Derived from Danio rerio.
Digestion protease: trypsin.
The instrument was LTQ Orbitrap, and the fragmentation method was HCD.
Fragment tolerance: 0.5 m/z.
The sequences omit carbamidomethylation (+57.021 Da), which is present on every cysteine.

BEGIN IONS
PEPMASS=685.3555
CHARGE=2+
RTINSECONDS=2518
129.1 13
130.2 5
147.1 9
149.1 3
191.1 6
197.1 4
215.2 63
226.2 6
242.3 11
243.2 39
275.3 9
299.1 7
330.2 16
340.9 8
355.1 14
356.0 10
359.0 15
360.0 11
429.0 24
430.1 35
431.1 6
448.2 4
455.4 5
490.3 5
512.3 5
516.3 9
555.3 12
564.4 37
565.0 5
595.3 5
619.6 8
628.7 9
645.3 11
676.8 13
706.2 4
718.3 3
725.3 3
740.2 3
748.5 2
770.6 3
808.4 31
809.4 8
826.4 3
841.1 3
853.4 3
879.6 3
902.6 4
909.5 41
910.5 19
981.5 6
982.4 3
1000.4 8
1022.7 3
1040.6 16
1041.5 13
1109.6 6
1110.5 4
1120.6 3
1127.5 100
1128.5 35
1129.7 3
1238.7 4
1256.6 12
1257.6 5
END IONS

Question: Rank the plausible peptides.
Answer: LESMTYEQLKK
Match probability: 0.99
Lower-ranked matches: none in contention

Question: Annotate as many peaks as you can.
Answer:
mz,ion
1127.5,y9
215.2,a2
909.5,y7
243.2,b2
564.4,y9²⁺
1128.5,y9 M+1
808.4,y6
910.5,y7 M+1
330.2,b3
1040.6,y8
129.1,y1-H2O
1041.5,y8 M+1
1256.6,y10
555.3,y9-H2O²⁺
645.3,y5
516.3,y4
147.1,y1
275.3,y2
628.7,y10²⁺
809.4,y6 M+1
1109.6,y9-H2O
455.4,y7²⁺
1257.6,y10 M+1
1238.7,y10-H2O
826.4,a7
725.3,b6
982.4,b8